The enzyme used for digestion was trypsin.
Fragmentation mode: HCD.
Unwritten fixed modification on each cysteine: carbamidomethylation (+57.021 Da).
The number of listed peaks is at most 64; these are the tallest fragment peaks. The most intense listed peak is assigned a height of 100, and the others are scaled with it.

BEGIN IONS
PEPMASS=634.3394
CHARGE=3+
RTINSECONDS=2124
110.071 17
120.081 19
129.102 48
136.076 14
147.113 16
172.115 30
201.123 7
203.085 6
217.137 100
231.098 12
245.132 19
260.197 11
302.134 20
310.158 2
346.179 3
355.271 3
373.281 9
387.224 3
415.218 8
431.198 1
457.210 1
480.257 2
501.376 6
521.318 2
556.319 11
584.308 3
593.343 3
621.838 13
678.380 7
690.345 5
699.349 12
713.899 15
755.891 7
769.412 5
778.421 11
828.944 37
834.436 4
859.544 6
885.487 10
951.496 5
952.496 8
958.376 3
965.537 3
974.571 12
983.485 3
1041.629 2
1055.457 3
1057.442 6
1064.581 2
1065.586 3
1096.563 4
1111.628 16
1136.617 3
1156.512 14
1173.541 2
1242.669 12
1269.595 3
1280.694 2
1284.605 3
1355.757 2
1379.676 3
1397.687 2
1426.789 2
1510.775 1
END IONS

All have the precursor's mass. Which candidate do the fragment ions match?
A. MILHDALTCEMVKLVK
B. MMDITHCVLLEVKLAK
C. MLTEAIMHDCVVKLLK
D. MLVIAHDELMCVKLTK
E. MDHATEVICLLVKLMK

C = MLTEAIMHDCVVKLLK. Matching b and y ions: 4 for A, 2 for B, 19 for C, 4 for D and 5 for E.

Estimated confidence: confident, 99%
Ion assignments: 110.071 imm H, 129.102 y1-H2O, 147.113 y1, 217.137 a2, 231.098 int. TE, 245.132 b2, 260.197 y2, 302.134 int. TEA, 346.179 b3, 355.271 y3-H2O, 373.281 y3, 415.218 int. LTEA, 457.210 b4-H2O, 501.376 y4, 556.319 y9^2, 621.838 y10^2, 678.380 y11^2, 713.899 y12^2, 769.412 y13-H2O^2, 778.421 y13^2, 828.944 y14^2, 859.544 y7, 885.487 y15^2, 974.571 y8, 1111.628 y9, 1242.669 y10, 1355.757 y11, 1426.789 y12